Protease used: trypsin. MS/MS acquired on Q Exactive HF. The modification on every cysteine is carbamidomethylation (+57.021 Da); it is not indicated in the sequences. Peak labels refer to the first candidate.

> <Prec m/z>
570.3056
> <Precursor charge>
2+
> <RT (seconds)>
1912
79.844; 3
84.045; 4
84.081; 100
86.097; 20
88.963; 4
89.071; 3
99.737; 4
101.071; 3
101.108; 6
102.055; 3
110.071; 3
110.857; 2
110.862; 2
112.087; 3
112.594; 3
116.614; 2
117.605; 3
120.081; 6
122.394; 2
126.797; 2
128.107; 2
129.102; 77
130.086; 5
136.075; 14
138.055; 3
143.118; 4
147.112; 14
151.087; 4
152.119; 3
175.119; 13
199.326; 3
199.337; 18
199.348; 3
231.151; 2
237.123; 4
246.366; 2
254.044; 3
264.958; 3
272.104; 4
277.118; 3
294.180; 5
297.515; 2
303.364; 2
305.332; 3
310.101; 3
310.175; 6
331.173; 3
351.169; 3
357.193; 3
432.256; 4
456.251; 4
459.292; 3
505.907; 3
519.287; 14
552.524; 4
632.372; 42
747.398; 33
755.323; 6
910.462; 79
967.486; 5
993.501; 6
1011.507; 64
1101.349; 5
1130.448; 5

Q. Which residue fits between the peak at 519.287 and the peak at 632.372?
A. The peaks are 113.085 apart, matching leucine or isoleucine (L/I) with residue mass 113.084.

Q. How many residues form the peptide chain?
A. Number of residues: 10.

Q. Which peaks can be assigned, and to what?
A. 84.081 (imm K-NH3); 910.462 (y8); 1011.507 (y9); 632.372 (y6); 747.398 (y7); 86.097 (imm L/I); 519.287 (y5); 136.075 (imm Y); 175.119 (y1); 101.108 (a1); 993.501 (y9-H2O); 432.256 (y4); 112.087 (imm R-NH3)

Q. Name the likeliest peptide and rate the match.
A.
1. KTYDLSGSIR (prob. 99%)